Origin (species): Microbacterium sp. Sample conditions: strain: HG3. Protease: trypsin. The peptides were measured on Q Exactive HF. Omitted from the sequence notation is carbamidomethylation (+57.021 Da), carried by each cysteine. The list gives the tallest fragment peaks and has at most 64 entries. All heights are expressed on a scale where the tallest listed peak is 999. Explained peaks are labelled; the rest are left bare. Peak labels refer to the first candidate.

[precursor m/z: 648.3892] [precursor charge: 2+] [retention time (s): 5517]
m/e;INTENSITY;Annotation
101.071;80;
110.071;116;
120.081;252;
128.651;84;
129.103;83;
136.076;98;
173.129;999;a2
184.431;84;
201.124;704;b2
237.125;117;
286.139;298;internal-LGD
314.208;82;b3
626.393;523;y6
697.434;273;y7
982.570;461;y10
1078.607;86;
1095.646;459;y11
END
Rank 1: TVLGDIAPALLGR (strong, 90%)
Modified residues: none | Molecular formula: C58H102N16O17 | Calculated monoisotopic mass: 1294.7609 Da | Share of listed intensity explained: 79% | Bond coverage: 4 of 12 | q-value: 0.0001